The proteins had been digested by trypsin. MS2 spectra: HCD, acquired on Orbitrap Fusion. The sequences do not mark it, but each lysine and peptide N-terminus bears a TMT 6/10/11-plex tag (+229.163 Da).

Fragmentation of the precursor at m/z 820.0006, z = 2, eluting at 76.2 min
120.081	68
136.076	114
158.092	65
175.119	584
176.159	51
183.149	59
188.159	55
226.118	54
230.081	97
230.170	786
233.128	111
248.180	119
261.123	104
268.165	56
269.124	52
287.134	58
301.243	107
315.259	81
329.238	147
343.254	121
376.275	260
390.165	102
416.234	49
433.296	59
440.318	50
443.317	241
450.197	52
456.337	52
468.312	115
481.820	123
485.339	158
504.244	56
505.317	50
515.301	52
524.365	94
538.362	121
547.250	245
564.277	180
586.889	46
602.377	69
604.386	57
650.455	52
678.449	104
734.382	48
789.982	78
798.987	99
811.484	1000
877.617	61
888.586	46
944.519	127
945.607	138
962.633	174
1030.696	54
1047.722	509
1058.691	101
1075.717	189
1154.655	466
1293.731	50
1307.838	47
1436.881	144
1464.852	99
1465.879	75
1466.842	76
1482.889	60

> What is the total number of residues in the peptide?
12 residues long.

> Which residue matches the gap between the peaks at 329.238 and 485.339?
Gap: 156.101 | Match: arginine (R) | Residue mass: 156.101

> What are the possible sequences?
VRPLPIGIPYER [0.99]

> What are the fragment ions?
136.076 imm. Y, 158.092 y1-NH3, 175.119 y1, 230.170 whole tag, 233.128 internal-PY-CO, 261.123 internal-PY, 268.165 internal-PIG, 287.134 y2-NH3, 301.243 a1, 329.238 b1, 390.165 internal-PYE, 450.197 y3-NH3, 468.312 b2-NH3, 481.820 b7 2+, 485.339 b2, 538.362 b8 2+, 547.250 y4-NH3, 564.277 y4, 586.889 b9 2+, 678.449 b4-NH3, 734.382 y6, 811.484 precursor-NH3 2+, 888.586 b6-NH3, 944.519 y8, 945.607 b7-NH3, 962.633 b7, 1047.722 a8, 1058.691 b8-NH3, 1075.717 b8, 1154.655 y10, 1293.731 y11-NH3

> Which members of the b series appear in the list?
b1, b2, b7, b8 and b9.